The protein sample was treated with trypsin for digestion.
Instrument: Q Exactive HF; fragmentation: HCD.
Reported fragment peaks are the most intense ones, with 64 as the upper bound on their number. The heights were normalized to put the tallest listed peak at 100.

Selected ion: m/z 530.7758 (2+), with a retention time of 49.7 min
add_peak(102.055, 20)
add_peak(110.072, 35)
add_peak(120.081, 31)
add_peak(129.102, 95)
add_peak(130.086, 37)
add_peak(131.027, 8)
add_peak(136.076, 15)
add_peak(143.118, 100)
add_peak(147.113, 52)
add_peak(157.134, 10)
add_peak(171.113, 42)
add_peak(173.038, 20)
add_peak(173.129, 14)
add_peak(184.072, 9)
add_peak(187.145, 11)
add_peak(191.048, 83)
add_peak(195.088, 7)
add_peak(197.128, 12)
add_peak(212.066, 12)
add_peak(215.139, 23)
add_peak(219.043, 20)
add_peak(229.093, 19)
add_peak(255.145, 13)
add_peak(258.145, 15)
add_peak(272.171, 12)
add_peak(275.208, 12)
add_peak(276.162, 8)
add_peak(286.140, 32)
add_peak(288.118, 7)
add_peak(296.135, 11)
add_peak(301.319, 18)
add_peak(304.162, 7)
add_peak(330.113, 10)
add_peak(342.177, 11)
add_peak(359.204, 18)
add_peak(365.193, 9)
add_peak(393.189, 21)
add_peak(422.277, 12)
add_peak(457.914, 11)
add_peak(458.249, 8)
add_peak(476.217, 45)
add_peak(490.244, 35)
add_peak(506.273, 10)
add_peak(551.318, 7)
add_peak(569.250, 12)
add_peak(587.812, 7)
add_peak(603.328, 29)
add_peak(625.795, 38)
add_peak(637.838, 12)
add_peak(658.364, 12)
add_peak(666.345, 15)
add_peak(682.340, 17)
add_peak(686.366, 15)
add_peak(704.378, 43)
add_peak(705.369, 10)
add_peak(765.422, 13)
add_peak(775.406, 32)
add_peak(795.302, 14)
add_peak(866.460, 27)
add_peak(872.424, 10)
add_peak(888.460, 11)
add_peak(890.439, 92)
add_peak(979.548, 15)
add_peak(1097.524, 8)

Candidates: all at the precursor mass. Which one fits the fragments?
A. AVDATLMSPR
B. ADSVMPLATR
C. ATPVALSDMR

The answer is A, AVDATLMSPR.

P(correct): 0.99
Fragment annotation: a2 = 143.12 | b2 = 171.11 | y2-NH3 = 255.15 | a3 = 258.15 | y2 = 272.17 | b3 = 286.14 | int. DAT = 288.12 | y3-NH3 = 342.18 | y3 = 359.20 | y4 = 490.24 | y5 = 603.33 | y6-H2O = 686.37 | y6 = 704.38 | y7 = 775.41 | y8-H2O = 872.42 | y8 = 890.44
Probably mixed in: DCPTGHLTVDEFKK/3 at m/z 530.59, with y1 = 147.11 | b2 = 219.04 | y2 = 275.21 | y3 = 422.28 | y4 = 551.32 | y5 = 666.35 | y7 = 866.46 | y8 = 979.55